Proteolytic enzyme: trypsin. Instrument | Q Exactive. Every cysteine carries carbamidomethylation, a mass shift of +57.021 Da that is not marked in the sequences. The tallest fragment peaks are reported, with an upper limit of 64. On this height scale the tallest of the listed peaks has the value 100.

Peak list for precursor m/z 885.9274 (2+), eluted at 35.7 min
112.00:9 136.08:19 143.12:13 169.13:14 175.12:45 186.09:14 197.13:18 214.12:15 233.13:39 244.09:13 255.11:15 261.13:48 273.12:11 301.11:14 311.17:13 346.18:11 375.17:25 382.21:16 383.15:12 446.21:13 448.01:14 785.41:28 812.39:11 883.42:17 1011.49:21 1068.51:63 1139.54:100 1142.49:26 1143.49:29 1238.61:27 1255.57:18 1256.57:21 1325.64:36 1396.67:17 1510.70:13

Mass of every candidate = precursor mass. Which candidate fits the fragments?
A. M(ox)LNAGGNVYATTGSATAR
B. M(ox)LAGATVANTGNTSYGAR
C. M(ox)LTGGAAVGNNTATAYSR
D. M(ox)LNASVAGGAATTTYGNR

Which one? D, M(ox)LNASVAGGAATTTYGNR. The b and y ions that match come to 7 for A, 3 for B, 4 for C and 12 for D.

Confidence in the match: very high
Peak identities: 136.08 (immonium Y), 175.12 (y1+), 186.09 (internal NA), 197.13 (b2-CH4SO+), 233.13 (a2+), 255.11 (internal NAS-H2O), 261.13 (b2+), 273.12 (internal NAS), 311.17 (b3-CH4SO+), 346.18 (y3+), 375.17 (b3+), 382.21 (b4-CH4SO+), 446.21 (b4+), 812.39 (y7+), 883.42 (y8+), 1011.49 (y10+), 1068.51 (y11+), 1139.54 (y12+), 1238.61 (y13+), 1325.64 (y14+)